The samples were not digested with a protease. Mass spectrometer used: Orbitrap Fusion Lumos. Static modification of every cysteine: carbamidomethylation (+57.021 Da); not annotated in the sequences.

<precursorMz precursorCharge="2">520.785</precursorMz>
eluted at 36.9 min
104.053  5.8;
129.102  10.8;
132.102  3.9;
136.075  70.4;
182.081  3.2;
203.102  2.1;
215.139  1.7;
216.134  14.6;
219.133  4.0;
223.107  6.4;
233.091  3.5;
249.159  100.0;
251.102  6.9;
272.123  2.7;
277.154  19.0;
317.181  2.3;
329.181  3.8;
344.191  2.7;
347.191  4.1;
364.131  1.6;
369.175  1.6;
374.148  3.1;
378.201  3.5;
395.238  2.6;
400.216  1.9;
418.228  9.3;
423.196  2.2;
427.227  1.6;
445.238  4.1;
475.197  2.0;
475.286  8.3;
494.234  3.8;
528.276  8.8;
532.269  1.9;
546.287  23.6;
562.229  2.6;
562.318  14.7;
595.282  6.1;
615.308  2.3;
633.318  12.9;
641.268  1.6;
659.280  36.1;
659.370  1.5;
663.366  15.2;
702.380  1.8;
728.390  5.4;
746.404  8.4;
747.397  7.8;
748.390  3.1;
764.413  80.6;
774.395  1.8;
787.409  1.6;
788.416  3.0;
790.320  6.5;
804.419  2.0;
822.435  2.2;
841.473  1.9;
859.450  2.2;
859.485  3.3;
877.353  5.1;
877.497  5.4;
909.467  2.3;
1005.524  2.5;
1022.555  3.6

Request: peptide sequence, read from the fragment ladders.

The precursor ion at m/z 520.785 carries charge 2+, so its neutral mass is 1039.555 Da.

y series, reading in from the C-terminus, initial value water plus a proton (19.018):
y1 132.102: +113.084 = L/I
y2 219.133: +87.031 = S
y3 347.191: +128.058 = Q
y4 475.286: +128.095 = K
y5 562.318: +87.032 = S
y6 663.366: +101.048 = T
y7 764.413: +101.047 = T
y8 877.497: +113.084 = L/I
From the end of the y ladder to the whole peptide (MH+): 163.07 = Y

Series: b; read from: N-terminus; start: a proton (1.007):
b2 277.154: +276.147 = maybe L/I + Y; order not shown
b3 378.201: +101.047 = T
b(n) 822.435: +444.234 = an unassigned stretch
b(n) 909.467: +87.032 = S
Between the last b ion and the whole peptide (MH+ - H2O): 113.09 = L/I

The peptide that matches is YITTSKQSL, with a calculated mass of 1039.555 Da. The mass differences alone cannot distinguish L from I.

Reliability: 0.99
Peak identities:
| m/z | ion |
|---|---|
| 132.10 | y1 |
| 136.08 | immonium Y |
| 203.10 | internal TT |
| 215.14 | internal IT |
| 216.13 | internal SK |
| 219.13 | y2 |
| 249.16 | a2 |
| 277.15 | b2 |
| 317.18 | internal TSK |
| 329.18 | y3-H2O |
| 344.19 | internal SKQ |
| 347.19 | y3 |
| 378.20 | b3 |
| 418.23 | internal TTSK |
| 445.24 | internal TSKQ |
| 475.29 | y4 |
| 562.32 | y5 |
| 663.37 | y6 |
| 746.40 | y7-H2O |
| 764.41 | y7 |
| 804.42 | b7-H2O |
| 822.44 | b7 |
| 859.49 | y8-H2O |
| 877.50 | y8 |
| 909.47 | b8 |